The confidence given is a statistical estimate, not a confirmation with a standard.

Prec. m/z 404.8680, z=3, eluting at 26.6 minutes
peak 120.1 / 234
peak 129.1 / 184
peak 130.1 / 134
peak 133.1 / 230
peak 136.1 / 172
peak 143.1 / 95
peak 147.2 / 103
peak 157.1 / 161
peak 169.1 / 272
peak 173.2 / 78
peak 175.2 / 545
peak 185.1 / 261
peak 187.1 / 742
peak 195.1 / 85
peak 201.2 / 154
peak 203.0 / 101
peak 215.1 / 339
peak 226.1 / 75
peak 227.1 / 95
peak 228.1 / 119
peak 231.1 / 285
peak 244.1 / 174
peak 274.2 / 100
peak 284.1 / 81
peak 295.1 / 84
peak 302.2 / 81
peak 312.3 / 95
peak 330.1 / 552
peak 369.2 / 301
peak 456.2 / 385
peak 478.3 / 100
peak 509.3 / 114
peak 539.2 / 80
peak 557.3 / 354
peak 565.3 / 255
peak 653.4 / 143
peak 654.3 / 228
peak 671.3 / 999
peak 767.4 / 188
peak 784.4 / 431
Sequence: VDDVINTSGHR [very high, 99%]
Chemical formula: C49H81N17O19
Mass error: -6.0 ppm
Backbone bonds with an ion: 8 of 10
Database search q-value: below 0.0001
Organism: Prymnesium parvum
Assigned peaks: 671.3 y6 | 187.1 a2 | 330.1 b3 | 175.2 y1 | 784.4 y7 | 456.2 y4 | 557.3 y5 or y10 2+ | 215.1 b2 | 369.2 y3 | 185.1 y3 2+ | 654.3 y6-NH3 | 767.4 y7-NH3 | 312.3 y2 | 295.1 y2-NH3 or y8 3+ | 302.2 a3 | 539.2 y5-H2O

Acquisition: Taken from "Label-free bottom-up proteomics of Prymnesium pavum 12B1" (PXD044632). The origin of the sample is Prymnesium parvum. Experimental condition: strain: 12B1; material: lyophilized cell pellet; extract: tryptic peptides (urea/SDS lysate). Digestion enzyme: trypsin. Instrument: Orbitrap Fusion, HCD. Fragment tolerance: 0.5 m/z.